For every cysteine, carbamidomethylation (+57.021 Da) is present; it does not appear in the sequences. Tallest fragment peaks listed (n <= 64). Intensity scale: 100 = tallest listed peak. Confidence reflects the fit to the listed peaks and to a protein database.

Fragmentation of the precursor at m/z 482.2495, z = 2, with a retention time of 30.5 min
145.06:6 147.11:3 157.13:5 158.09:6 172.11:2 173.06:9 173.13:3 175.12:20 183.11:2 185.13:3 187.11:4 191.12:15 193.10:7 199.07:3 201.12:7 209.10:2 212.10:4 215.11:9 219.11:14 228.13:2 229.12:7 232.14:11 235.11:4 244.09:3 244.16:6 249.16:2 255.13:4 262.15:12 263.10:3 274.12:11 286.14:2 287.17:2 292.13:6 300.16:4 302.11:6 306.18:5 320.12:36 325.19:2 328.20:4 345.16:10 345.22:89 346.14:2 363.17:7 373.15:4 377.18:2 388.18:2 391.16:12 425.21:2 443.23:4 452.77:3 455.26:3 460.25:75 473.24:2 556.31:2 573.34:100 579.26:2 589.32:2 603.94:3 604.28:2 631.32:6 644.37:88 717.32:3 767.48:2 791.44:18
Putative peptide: GDFAIDIGR
How sure: very strong
Theoretical neutral mass: 962.4821 Da
Share of listed intensity explained: 82%
Bonds covered: 7 of 8
Organism: Arabidopsis thaliana
Observed mass: 962.484 Da
Fragment annotation: 175.12 -> y1, 232.14 -> y2, 345.22 -> y3, 460.25 -> y4, 573.34 -> y5, 287.17 -> y5^2, 644.37 -> y6, 791.44 -> y7, 173.06 -> b2, 320.12 -> b3, 391.16 -> b4, 158.09 -> y1-NH3, 215.11 -> y2-NH3, 328.20 -> y3-NH3, 443.23 -> y4-NH3, 556.31 -> y5-NH3, 302.11 -> b3-H2O, 373.15 -> b4-H2O, 145.06 -> a2, 292.13 -> a3, 363.17 -> a4, 473.24 -> precursor-H2O^2, 157.13 -> int. AI-CO, 185.13 -> int. AI, 191.12 -> int. FA-CO, 201.12 -> int. ID-CO, 219.11 -> int. FA, 229.12 -> int. ID, 235.11 -> int. DF-CO, 263.10 -> int. DF, 286.14 -> int. DIG

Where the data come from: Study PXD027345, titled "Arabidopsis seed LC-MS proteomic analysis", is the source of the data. The specimen is from Arabidopsis thaliana. The sample: strain: Columbia-0; material: germinating seeds; genotype: wild type; extract: total protein, chloroform/methanol precipitation, tryptic digest. Protein cleavage by trypsin. Tandem mass spectra were obtained on Q Exactive HF by means of HCD fragmentation.